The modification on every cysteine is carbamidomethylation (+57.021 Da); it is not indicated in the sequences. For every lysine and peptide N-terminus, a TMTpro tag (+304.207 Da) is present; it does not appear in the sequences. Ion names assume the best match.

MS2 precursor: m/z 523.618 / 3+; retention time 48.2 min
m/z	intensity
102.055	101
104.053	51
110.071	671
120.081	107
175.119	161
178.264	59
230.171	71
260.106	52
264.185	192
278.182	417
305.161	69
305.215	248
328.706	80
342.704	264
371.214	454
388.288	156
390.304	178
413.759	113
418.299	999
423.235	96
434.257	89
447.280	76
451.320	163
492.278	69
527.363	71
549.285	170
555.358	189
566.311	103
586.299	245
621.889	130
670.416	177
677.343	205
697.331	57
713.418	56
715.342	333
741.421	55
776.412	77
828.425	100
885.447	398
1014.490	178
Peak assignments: imm. E (102.06) | imm. H (110.07) | imm. F (120.08) | y1 (175.12) | b2++ (278.18) | y2-NH3 (305.16) | tag ion (305.22) | b3++ (342.70) | b4++ (371.21) | a1 (390.30) | b1 (418.30) | y3 (423.24) | b6++ (492.28) | a2 (527.36) | b2 (555.36) | y4 (586.30) | y5-H2O (697.33) | y5 (715.34) | b4 (741.42) | y6 (828.43) | y7 (885.45) | y8 (1014.49)
Top candidate: LHEGIEYTFR
Est. probability: 0.99
Runners-up: none close
Chemical formula: C66[13C]7H110N16[15N]2O20
Matched intensity: 73%
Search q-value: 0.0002
Taxon: Mus musculus
Residues the ladder does not order: T8-F9

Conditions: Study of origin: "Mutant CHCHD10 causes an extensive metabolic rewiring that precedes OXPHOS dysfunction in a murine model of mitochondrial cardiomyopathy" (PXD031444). In terms of species, the sample is from Mus musculus. Experimental condition: material: heart. Proteolytic enzyme: trypsin. MS instrument: Orbitrap Fusion Lumos | fragmentation: HCD.